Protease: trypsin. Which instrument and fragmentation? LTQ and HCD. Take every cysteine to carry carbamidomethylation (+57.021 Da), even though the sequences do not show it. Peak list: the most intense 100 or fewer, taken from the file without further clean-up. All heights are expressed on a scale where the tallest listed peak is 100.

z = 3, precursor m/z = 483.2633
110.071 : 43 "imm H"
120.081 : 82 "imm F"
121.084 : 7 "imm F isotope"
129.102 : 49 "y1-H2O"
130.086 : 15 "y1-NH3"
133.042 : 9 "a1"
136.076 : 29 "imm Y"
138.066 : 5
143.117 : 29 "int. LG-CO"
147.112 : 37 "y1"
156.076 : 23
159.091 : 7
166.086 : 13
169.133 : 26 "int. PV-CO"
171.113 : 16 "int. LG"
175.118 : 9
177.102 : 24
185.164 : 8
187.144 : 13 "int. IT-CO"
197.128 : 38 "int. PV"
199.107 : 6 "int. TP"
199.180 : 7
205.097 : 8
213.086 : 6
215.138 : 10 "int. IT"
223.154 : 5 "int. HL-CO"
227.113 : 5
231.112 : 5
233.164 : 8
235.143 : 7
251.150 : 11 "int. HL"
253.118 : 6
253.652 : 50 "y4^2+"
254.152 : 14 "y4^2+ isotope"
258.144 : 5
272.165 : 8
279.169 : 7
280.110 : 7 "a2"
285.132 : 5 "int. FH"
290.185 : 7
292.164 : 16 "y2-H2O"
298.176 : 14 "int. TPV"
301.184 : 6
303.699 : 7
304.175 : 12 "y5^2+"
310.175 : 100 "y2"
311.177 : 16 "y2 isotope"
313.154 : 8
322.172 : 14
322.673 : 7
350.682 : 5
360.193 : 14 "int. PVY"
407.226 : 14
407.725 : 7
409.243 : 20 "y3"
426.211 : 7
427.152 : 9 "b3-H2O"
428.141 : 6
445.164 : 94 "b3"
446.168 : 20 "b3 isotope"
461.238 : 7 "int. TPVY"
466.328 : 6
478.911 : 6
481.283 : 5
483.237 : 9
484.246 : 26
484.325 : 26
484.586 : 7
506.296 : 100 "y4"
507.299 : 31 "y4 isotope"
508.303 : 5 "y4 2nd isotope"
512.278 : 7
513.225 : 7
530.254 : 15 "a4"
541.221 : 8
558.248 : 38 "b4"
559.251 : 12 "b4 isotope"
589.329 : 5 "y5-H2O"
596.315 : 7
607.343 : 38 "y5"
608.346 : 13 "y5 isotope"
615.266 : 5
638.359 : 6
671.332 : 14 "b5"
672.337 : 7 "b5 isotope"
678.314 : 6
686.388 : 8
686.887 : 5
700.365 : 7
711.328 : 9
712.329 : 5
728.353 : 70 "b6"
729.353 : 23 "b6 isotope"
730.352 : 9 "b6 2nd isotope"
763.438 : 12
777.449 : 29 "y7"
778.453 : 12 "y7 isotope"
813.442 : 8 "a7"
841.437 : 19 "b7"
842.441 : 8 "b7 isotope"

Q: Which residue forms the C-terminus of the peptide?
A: The residue is lysine (K).

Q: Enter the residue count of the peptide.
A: Length: 12 residues.

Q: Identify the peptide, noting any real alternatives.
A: CFHLLGITPVYK [confident, 99%]

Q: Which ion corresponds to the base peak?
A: m/z 310.175 represents y2, namely the last 2 residues (YK), charge 1+.